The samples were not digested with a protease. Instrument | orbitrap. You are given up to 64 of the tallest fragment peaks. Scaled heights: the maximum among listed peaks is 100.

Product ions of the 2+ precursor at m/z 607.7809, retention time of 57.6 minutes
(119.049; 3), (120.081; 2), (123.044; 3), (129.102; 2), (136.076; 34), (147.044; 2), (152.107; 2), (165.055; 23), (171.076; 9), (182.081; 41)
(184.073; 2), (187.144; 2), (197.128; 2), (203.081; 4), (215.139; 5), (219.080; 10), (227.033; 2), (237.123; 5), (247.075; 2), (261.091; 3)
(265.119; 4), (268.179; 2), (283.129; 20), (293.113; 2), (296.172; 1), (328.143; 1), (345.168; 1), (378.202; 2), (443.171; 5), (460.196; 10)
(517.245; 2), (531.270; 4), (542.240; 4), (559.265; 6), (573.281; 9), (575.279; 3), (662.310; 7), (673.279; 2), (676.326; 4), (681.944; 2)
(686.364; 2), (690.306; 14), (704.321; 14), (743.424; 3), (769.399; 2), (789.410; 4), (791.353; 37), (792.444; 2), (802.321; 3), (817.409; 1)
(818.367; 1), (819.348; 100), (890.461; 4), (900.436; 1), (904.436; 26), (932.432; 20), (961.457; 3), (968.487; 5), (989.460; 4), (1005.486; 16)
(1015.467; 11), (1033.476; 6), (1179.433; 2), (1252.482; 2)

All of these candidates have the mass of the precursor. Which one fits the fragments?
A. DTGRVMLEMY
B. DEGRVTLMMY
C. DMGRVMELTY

C. The counts of b and y ions that match are 3 for A, 3 for B and 11 for C.

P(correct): 0.99
What each peak is: Imm-Y 136.08 | y1 182.08 | internal LT-CO 187.14 | internal LT-H2O 197.13 | internal LT 215.14 | a2 219.08 | b2 247.08 | internal ME 261.09 | y2-H2O 265.12 | y2 283.13 | internal MGR 345.17 | y3-H2O 378.20 | b4-NH3 443.17 | b4 460.20 | b9²⁺ 517.25 | a5 531.27 | b5-NH3 542.24 | b5 559.27 | a6 662.31 | b6-NH3 673.28 | b6 690.31 | a7 791.35 | b7-NH3 802.32 | b7 819.35 | a8 904.44 | b8 932.43 | y8 968.49 | a9 1005.49 | b9-H2O 1015.47 | b9 1033.48